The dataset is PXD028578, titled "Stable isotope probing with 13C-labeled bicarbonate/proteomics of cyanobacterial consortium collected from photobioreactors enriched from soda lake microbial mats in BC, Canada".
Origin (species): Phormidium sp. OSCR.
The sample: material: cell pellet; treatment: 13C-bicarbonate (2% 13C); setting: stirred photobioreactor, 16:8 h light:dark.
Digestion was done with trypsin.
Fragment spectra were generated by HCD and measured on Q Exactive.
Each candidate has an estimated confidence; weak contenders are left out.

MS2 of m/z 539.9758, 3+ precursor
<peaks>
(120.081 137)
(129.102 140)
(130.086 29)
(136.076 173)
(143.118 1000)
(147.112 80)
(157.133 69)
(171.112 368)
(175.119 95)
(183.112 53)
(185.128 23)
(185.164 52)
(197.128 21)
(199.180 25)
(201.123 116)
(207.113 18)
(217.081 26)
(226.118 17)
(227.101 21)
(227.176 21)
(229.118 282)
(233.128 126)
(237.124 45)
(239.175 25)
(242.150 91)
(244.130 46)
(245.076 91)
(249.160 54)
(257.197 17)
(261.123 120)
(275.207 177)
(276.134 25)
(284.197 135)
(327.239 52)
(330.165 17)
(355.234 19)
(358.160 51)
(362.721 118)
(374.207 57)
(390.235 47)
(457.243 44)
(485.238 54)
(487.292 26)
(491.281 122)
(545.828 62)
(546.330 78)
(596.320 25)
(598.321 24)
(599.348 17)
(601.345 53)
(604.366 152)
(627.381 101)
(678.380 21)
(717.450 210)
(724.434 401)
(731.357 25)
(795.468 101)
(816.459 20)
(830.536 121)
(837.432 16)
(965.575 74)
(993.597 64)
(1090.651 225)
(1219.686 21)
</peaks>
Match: AVLDEPYILLTDKK
Reliability: 0.90
Competing matches: AVLDEPYILITDKK 0.05
Modifications: none
Chemical formula: C75H124N16O23
Mass error: +1.9 ppm
Neutral mass: 1616.906 Da
Order not fixed by the main ion series: A1-V2
Fragment assignments, taking the likeliest candidate: 147.112 y1, 275.207 y2, 390.235 y3, 491.281 y4, 604.366 y5, 717.450 y6, 830.536 y7, 993.597 y8, 1090.651 y9, 545.828 y9^2+, 1219.686 y10, 171.112 b2, 284.197 b3, 129.102 y1-H2O, 130.086 y1-NH3, 257.197 y2-H2O, 601.345 y10-H2O^2+, 143.118 a2, 199.180 int. IL-CO, 201.123 int. LD-CO, 217.081 int. TD, 227.101 int. EP, 227.176 int. IL, 229.118 int. LD, 233.128 int. PY-CO, 244.130 int. DK, 245.076 int. DE, 261.123 int. PY, 330.165 int. LTD, 358.160 int. LDE, 374.207 int. PYI, 487.292 int. PYIL, 136.076 imm. Y, 546.330 y9^2+ M+1